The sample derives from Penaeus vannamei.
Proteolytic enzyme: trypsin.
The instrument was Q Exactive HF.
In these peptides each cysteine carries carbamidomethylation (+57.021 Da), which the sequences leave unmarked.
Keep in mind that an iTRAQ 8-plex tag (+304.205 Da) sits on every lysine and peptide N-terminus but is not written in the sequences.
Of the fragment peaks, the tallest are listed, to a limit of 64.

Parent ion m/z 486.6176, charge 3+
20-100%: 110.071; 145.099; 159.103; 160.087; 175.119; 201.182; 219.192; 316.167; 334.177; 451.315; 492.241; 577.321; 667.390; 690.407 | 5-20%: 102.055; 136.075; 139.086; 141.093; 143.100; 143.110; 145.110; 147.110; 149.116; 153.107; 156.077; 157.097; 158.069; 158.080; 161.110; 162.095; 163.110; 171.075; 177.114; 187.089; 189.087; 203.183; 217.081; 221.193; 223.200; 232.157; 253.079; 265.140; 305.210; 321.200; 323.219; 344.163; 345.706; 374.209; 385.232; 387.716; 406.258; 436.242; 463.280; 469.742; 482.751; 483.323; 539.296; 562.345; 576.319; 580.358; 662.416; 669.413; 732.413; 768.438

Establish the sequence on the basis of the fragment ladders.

For the precursor at m/z 486.6176 in charge state 3+, the neutral mass is 1456.831 Da.

y ladder from the C-terminus, baseline water + proton = 19.018:
y1 451.315: +432.297 = K(+304.21)
y2 580.358: +129.043 = E
y3 667.390: +87.032 = S
y4 768.438: +101.048 = T
What remains between the final y ion and the whole peptide (MH+)? 689.40 = a stretch of undetermined residues

b series read N-terminus first; origin at a proton (1.007):
b1 406.258: +405.251 = T with the terminal +304.21
b2 463.280: +57.022 = G
b3 577.321: +114.041 = N
b4 690.407: +113.086 = L/I

The spectrum is assigned to TGNLTSEK, calculated mass 1456.835 Da. The ladders do not distinguish L from I.

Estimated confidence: confident
Annotated peaks: 577.321 [b3], 451.315 [y1], 667.390 [y3], 690.407 [b4], 580.358 [y2], 305.210 [cleaved tag], 463.280 [b2], 406.258 [b1], 768.438 [y4], 662.416 [a4], 102.055 [immonium E], 562.345 [y2-H2O]